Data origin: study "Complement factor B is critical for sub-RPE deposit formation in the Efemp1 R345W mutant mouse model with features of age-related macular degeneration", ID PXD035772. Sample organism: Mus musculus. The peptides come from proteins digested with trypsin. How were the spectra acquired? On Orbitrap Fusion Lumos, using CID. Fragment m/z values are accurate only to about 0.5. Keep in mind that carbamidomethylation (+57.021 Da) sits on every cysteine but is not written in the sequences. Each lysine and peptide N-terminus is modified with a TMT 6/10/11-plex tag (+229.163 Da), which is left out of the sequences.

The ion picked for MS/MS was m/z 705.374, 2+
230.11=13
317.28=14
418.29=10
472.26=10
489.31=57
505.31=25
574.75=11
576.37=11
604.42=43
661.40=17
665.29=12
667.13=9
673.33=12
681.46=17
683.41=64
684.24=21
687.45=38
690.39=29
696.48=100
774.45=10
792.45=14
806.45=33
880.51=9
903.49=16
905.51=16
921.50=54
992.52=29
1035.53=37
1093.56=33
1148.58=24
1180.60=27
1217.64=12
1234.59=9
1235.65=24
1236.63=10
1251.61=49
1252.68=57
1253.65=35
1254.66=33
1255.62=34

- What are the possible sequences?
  {"STSVTSENLSR": "99%"}

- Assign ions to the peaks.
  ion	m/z
b1	317.28
b2	418.29
y4-NH3	472.26
y4	489.31
b3	505.31
a4	576.37
b4	604.42
b5-H2O	687.45
prec-H2O^2+	696.48
b6-H2O	774.45
b6	792.45
y7	806.45
b7-H2O	903.49
y8	905.51
b7	921.50
y9	992.52
b8	1035.53
y10	1093.56
b9	1148.58
b10-H2O	1217.64
b10	1235.65
b10 isotope	1236.63

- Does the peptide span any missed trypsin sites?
  The peptide contains none.

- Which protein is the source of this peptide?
  Microtubule-associated protein RP/EB family member 3 (Mapre3, Q6PER3), residues 7 to 17.

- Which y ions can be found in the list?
  y4, y7, y8, y9 and y10.